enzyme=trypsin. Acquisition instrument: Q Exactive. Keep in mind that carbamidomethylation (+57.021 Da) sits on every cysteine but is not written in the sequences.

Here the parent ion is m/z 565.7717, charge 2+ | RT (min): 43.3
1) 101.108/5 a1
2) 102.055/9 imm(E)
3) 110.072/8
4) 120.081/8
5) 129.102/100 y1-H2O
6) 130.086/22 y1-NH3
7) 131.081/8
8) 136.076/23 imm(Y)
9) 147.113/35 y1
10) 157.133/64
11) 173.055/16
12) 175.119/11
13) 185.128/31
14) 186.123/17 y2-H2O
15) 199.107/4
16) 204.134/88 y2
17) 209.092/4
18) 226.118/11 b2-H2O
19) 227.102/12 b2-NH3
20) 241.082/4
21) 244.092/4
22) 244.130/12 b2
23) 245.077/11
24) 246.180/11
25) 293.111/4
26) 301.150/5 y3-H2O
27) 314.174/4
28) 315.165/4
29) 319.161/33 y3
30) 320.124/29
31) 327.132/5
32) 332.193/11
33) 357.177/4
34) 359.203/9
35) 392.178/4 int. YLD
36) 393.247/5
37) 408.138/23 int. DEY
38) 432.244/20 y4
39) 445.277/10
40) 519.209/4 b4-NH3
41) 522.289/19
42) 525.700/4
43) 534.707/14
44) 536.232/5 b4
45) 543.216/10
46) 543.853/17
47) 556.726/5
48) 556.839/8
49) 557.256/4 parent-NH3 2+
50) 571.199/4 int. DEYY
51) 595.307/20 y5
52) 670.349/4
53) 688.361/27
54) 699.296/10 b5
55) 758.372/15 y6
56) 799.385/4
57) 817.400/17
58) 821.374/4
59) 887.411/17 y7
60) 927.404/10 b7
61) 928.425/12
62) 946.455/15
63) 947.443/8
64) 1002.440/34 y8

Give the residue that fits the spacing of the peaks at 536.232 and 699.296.
Peak-to-peak difference 163.064; matches tyrosine (Y), residue mass 163.063.

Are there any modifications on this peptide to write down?
The answer is no.

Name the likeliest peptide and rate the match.
KDEYYLDGK (confidence 99%)

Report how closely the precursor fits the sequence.
Calc. m/z 565.7719, error -0.3 ppm.

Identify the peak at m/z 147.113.
For m/z 147.113, the assignment is y1: the last residue (K), charge 1+.

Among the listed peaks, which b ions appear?
b2, b4, b5 and b7.